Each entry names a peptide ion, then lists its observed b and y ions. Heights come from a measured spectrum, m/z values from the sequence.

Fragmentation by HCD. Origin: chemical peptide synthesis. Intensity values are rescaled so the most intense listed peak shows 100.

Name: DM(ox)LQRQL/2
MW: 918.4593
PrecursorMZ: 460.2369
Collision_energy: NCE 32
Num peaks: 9
132.102 5 y1
263.070 47 b2
330.660 2 b5^2
376.154 5 b3
416.262 26 y3
544.320 64 y4
657.404 100 y5
660.313 6 b5
788.372 3 b6

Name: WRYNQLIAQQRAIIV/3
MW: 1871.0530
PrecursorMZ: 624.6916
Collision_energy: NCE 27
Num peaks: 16
118.086 22 y1
231.170 22 y2
431.222 10 b6^2
487.764 6 b7^2
571.393 4 y5
699.451 7 y6
729.392 7 b11^2
748.353 4 b5
764.910 29 b12^2
821.452 100 b13^2
827.510 15 y7
861.437 15 b6
877.994 54 b14^2
898.547 35 y8
974.521 6 b7
1011.631 7 y9

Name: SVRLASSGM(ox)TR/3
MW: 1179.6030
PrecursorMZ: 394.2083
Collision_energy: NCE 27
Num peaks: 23
172.108 4 b3^2
175.119 17 y1
187.108 8 b2
212.105 4 y3^2
228.650 3 b4^2
240.615 7 y4^2
264.169 9 b5^2
276.167 33 y2
284.131 19 y5^2
307.685 2 b6^2
343.209 37 b3
423.202 31 y3
456.293 45 b4
480.223 100 y4
497.759 47 y9^2
527.330 83 b5
547.293 13 y10^2
567.255 68 y5
614.362 36 b6
654.288 39 y6
701.394 7 b7
725.325 4 y7
758.416 8 b8

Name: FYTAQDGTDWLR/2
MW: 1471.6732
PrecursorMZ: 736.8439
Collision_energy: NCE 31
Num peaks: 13
175.119 32 y1
288.203 15 y2
311.139 42 b2
412.187 23 b3
474.282 43 y3
589.309 11 y4
690.357 9 y5
747.378 75 y6
862.405 73 y7
990.464 57 y8
1061.501 54 y9
1162.549 100 y10
1325.612 4 y11

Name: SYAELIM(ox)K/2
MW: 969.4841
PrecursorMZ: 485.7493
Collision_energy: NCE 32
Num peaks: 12
147.113 7 y1
251.103 51 b2
294.148 62 y2
322.140 13 b3
360.702 2 y6^2
407.232 25 y3
442.233 2 y7^2
451.182 3 b4
520.316 29 y4
649.359 30 y5
720.396 100 y6
883.459 2 y7

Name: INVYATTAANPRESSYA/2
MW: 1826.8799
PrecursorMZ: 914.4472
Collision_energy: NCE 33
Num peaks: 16
228.134 100 b2
253.118 3 y2
327.203 38 b3
490.266 2 b4
561.303 4 b5
662.351 1 b6
712.326 2 y6
809.379 31 y7
923.422 21 y8
994.459 32 y9
1065.496 28 y10
1166.544 27 y11
1267.591 40 y12
1338.628 33 y13
1501.692 24 y14
1600.760 5 y15

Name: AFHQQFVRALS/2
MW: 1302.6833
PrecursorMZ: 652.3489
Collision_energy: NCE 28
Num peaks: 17
110.071 10 H immonium
219.113 1 b2
356.172 21 b3
446.272 9 y4
484.230 8 b4
507.767 12 b8^2
543.286 100 b9^2
545.341 5 y5
599.828 26 b10^2
612.289 4 b5
616.830 7 y10^2
692.409 9 y6
759.357 2 b6
820.468 15 y7
858.426 3 b7
948.526 20 y8
1085.564 5 b9

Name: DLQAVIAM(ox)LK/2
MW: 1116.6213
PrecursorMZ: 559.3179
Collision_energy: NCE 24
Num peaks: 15
229.118 37 b2
260.197 9 y2
357.177 51 b3
407.232 12 y3
428.214 46 b4
445.262 47 y8^2
478.269 51 y4
501.804 33 y9^2
527.282 35 b5
591.353 83 y5
640.366 9 b6
690.422 59 y6
711.404 15 b7
761.459 100 y7
889.518 53 y8

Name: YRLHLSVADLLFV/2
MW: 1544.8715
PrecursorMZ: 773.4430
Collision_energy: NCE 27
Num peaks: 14
265.155 30 y2
378.239 2 y3
470.772 2 b8^2
528.285 74 b9^2
570.315 2 b4
584.827 100 b10^2
641.369 70 b11^2
683.399 4 b5
714.904 38 b12^2
869.499 5 b7
940.536 2 b8
1055.563 11 b9
1168.647 16 b10
1281.731 28 b11

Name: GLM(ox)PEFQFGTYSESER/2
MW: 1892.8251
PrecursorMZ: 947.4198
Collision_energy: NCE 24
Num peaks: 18
171.113 12 b2
175.119 4 y1
318.148 34 b3
391.194 5 y3
520.236 4 y4
607.268 9 y5
691.312 7 b6
770.332 3 y6
788.849 100 y13^2
819.371 5 b7
862.367 48 y14^2
871.379 5 y7
928.401 32 y8
966.439 5 b8
1075.469 36 y9
1203.528 20 y10
1350.596 17 y11
1576.691 99 y13

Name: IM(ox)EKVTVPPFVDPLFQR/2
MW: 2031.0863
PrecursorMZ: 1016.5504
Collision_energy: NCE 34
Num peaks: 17
175.119 4 y1
261.127 10 b2
390.169 9 b3
450.246 1 y3
518.264 5 b4
608.330 2 y10^2
617.333 9 b5
660.383 100 y5
718.380 5 b6
775.410 2 y6
817.449 6 b7
1021.547 1 y8
1118.599 5 y9
1215.652 80 y10
1314.720 5 y11
1415.768 14 y12
1514.837 6 y13

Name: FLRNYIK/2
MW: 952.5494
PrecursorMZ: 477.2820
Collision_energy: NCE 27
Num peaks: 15
147.113 57 y1
260.197 11 y2
261.160 2 b2
347.206 1 y5^2
347.687 15 b5^2
403.748 4 y6^2
404.229 2 b6^2
417.261 3 b3
423.260 1 y3
531.304 6 b4
537.303 2 y4
693.404 8 y5
694.367 79 b5
806.488 4 y6
807.451 100 b6